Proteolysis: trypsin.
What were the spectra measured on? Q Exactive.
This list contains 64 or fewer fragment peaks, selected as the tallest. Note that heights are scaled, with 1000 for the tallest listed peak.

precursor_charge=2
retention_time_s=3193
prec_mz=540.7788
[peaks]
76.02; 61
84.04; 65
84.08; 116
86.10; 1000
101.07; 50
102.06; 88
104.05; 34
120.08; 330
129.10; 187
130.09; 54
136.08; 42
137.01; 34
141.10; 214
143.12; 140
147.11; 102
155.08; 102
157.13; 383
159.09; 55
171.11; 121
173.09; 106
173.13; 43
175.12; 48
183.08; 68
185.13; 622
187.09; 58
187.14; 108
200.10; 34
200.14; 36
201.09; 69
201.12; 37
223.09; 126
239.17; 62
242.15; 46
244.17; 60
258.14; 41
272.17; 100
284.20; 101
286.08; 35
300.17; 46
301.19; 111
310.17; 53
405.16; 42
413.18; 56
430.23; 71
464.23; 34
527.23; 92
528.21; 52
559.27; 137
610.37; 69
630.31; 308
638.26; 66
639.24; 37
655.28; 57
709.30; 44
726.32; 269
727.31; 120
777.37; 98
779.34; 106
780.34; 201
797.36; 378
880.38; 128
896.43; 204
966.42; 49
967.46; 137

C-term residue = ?
K = lysine.

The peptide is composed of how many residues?
10 residues in total.

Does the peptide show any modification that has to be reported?
No modifications to list.

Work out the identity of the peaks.
86.10 imm. L/I, 185.13 b2, 157.13 a2, 797.36 y7, 726.32 y6, 896.43 y8, 129.10 y1-H2O, 143.12 AV-CO internal, 967.46 y9, 171.11 AV internal, 84.08 imm. K-NH3, 147.11 y1, 284.20 b3, 527.23 y4, 638.26 y5-NH3, 84.04 imm. Q-NH3, 655.28 y5, 413.18 y3, 130.09 y1-NH3, 310.17 y2, 101.07 imm. Q, 242.15 AVA internal, 709.30 y6-NH3, 136.08 imm. Y, 200.10 AQ internal

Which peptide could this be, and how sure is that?
1) IAVAAQNCYK: very strong, 99%

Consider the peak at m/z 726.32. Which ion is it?
The ion y6 gives the peak at m/z 726.32; it corresponds to the last 6 residues (AQNCYK), charge 1+.

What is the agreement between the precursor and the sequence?
Compared with the calculated m/z (540.7790), the error amounts to -0.3 ppm.